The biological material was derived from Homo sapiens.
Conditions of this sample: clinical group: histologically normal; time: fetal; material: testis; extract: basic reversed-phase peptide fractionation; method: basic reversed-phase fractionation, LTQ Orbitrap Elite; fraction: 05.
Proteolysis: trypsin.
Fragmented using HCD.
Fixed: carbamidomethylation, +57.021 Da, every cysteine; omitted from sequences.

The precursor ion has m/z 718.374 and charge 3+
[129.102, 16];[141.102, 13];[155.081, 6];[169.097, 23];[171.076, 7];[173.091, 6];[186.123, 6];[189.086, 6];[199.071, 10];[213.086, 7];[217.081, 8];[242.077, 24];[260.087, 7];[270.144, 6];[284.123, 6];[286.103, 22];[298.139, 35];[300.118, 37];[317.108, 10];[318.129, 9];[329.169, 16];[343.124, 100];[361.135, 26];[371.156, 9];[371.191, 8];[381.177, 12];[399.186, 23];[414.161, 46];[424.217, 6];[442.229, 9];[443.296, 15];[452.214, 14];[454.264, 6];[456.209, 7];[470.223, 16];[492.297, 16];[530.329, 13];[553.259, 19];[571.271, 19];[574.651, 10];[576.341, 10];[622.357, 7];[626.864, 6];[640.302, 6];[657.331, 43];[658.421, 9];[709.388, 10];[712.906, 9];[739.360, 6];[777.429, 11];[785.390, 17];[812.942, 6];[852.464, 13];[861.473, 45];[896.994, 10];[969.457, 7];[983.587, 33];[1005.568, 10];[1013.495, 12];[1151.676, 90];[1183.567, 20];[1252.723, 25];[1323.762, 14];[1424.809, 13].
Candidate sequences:
1) (+43.01)-SETAPAETATPAPVEKSPAKK, probability 99%
Chemical formula: C92H153N25O34
Monoisotopic mass: 2152.1012 Da
Backbone bonds with an ion: 13 of 20
Taxon: Homo sapiens
Measured neutral mass: 2152.100 Da
Order not fixed by the main ion series: S1-E2, P11-A12, P13-E15, P18-K21
Assignments: {"443.30": "y4", "530.33": "y5", "658.42": "y6", "983.59": "y9", "492.30": "y9^2", "1151.68": "y11", "576.34": "y11^2", "1252.72": "y12", "626.86": "y12^2", "1323.76": "y13", "1424.81": "y14", "712.91": "y14^2", "777.43": "y15^2", "812.94": "y16^2", "861.47": "y17^2", "896.99": "y18^2", "260.09": "b2", "361.14": "b3", "129.10": "y1-H2O", "852.46": "y17-H2O^2", "242.08": "b2-H2O", "343.12": "b3-H2O", "414.16": "b4-H2O", "141.10": "int. AP-CO", "155.08": "int. TA-H2O", "169.10": "int. AP", "173.09": "int. TA", "270.14": "int. TAP", "298.14": "int. PAE", "371.19": "int. TATP", "399.19": "int. ETAP", "442.23": "int. EKSP", "454.26": "int. PVEK", "470.22": "int. PAETA", "571.27": "int. PAETAT", "622.36": "int. PAPVEK"}